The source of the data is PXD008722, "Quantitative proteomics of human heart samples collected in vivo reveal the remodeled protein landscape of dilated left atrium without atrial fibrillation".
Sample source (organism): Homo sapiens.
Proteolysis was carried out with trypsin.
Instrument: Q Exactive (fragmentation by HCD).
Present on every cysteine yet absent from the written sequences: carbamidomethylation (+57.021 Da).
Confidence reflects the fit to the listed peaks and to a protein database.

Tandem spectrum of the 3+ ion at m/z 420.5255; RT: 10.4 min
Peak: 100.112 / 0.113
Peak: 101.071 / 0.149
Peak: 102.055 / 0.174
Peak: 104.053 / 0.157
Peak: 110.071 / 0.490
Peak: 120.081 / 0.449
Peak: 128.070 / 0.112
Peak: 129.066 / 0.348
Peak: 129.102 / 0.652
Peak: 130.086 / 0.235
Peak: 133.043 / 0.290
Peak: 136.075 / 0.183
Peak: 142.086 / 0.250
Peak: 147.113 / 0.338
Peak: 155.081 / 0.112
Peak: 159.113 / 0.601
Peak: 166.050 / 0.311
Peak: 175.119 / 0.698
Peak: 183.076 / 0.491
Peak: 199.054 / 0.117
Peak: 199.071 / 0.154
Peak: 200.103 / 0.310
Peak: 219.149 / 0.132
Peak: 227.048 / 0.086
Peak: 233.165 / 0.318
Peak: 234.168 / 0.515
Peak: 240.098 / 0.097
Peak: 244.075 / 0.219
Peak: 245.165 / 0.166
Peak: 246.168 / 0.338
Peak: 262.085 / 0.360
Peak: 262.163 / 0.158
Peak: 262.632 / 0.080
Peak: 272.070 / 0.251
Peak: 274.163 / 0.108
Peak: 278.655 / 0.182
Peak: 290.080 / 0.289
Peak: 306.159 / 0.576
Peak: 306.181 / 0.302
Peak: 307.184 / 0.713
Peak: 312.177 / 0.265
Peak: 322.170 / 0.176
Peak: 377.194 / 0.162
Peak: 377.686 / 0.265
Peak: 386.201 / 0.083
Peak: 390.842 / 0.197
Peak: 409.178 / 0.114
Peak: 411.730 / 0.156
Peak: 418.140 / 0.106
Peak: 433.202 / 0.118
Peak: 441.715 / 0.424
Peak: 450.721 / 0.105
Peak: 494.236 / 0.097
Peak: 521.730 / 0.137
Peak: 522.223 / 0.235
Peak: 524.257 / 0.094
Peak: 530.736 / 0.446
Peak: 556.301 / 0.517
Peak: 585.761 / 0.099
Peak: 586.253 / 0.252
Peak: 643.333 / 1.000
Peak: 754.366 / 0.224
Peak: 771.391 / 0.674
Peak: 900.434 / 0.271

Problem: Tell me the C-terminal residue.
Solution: Arginine, i.e. R.

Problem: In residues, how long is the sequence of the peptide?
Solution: 10 residues.

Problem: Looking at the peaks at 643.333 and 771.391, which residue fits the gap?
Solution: The observed gap, 128.058, agrees with the residue mass of glutamine (Q), 128.059.

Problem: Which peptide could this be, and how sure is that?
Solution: AQCEQSHLMR
Estimated confidence: secure, 99%
Alternatives: none found

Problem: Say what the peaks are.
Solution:
  175.119 y(1)
  306.159 y(2)
  556.301 y(4)
  278.655 y(4)^2
  643.333 y(5)
  322.170 y(5)^2
  771.391 y(6)
  386.201 y(6)^2
  900.434 y(7)
  450.721 y(7)^2
  530.736 y(8)^2
  200.103 b(2)
  754.366 y(6)-NH3
  377.194 y(6)-H2O^2
  377.686 y(6)-NH3^2
  441.715 y(7)-H2O^2
  521.730 y(8)-H2O^2
  522.223 y(8)-NH3^2
  585.761 y(9)-H2O^2
  586.253 y(9)-NH3^2
  183.076 b(2)-NH3
  262.085 CE-CO internal
  272.070 CE-H2O internal
  290.080 CE internal
  418.140 QCE internal
  101.071 imm(Q)
  102.055 imm(E)
  104.053 imm(M)
  110.071 imm(H)
  133.043 imm(C(cam))

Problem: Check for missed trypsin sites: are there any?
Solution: Zero.